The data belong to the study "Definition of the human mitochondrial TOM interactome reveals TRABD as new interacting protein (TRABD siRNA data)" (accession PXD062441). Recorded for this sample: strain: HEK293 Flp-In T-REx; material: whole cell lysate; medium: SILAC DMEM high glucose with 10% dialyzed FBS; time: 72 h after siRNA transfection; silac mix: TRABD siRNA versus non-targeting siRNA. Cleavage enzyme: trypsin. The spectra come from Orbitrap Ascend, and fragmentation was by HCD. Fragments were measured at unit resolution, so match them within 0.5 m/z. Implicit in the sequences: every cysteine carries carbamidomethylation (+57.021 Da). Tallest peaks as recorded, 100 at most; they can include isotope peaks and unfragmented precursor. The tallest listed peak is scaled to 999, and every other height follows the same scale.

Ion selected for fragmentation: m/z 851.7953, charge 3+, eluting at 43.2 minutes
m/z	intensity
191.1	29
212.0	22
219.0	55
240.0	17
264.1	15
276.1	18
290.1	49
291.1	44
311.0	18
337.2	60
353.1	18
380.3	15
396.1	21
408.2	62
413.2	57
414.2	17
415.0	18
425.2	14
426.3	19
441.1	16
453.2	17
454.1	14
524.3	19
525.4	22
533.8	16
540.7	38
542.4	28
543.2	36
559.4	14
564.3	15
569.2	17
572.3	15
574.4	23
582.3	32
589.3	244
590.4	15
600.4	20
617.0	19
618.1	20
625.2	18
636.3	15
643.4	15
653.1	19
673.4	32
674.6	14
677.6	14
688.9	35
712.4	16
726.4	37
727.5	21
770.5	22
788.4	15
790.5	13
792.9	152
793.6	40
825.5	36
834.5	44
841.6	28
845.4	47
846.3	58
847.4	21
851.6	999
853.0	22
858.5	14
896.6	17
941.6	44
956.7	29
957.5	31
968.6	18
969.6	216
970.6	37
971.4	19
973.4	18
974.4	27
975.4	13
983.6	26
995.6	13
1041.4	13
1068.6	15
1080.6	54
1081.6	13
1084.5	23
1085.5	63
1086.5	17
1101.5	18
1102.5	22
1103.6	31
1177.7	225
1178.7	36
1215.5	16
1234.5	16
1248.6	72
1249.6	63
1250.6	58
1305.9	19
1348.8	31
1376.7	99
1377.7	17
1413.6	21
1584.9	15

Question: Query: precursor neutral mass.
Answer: The m/z less the proton mass (1.00728), all multiplied by 3, is 2552.364 Da.

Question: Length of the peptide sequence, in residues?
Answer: Its length is 28 residues.

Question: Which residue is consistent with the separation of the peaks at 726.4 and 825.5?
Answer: The residue matching the gap of 99.1 is valine (V), residue mass 99.1.

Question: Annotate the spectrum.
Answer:
* 582.3 = y(6)
* 726.4 = y(8)
* 825.5 = y(9)
* 413.2 = y(9)^2
* 896.6 = y(10)
* 983.6 = y(11)
* 1080.6 = y(12)
* 1177.7 = y(13)
* 589.3 = y(13)^2
* 1248.6 = y(14)
* 1584.9 = y(18)
* 792.9 = y(18)^2
* 240.0 = b(3)
* 574.4 = b(6)
* 770.5 = b(8)
* 841.6 = b(9)
* 969.6 = b(10)
* 533.8 = b(11)^2
* 618.1 = b(13)^2
* 1305.9 = b(14)
* 1376.7 = b(15)
* 688.9 = b(15)^2
* 264.1 = y(2)-H2O
* 564.3 = y(6)-H2O
* 643.4 = a(7)
* 941.6 = a(10)
* 727.5 = y(8) isotope
* 970.6 = b(10) isotope
* 1081.6 = y(12) isotope
* 1178.7 = y(13) isotope
* 1249.6 = y(14) isotope
* 1377.7 = b(15) isotope

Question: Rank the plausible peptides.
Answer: AAPR[Label:13C(6)15N(4)]PAPVAQPPAAAPPSAVGSSAAAPR[Label:13C(6)15N(4)] (99%)

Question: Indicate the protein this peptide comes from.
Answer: Coiled-coil-helix-coiled-coil-helix domain-containing protein 2 (CHCHD2, Q9Y6H1), residues 24 to 51 (shared; other genes: 1).

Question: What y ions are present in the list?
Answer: y6, y8, y9, y10, y11, y12, y13, y14 and y18.